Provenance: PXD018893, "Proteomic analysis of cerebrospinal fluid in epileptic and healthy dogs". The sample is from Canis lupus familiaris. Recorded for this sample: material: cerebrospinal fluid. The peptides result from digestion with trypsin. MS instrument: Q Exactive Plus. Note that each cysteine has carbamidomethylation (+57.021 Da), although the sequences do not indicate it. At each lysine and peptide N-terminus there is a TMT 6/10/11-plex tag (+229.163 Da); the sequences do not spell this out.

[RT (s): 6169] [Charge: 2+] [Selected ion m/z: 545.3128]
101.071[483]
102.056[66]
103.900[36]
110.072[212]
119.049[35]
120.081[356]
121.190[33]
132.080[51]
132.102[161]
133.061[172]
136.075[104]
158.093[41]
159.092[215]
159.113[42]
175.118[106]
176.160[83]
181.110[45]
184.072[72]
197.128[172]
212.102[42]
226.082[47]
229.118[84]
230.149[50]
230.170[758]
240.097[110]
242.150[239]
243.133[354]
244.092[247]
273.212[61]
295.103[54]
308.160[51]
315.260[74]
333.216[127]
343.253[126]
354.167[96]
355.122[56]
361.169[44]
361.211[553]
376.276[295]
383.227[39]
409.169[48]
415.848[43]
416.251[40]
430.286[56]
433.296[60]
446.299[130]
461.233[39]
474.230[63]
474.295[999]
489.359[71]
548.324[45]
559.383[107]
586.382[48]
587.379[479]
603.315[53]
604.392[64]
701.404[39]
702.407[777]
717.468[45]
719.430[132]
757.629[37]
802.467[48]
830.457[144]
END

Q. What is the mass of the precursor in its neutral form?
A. The m/z less the proton mass (1.00728), all multiplied by 2, is 1088.611 Da.

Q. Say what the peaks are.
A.
ion	m/z
b2	474.30
b4	702.41
intact tag	230.17
b1	361.21
Imm-Q	101.07
b3	587.38
y2-NH3	243.13
int DQ	244.09
y2-H2O	242.15
y1	132.10
b5	830.46
a2	446.30
a1	333.22
a3	559.38
int LD	229.12
a5	802.47

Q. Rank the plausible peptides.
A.
#1 MLLDQQL - secure, 98%

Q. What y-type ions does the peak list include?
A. y1.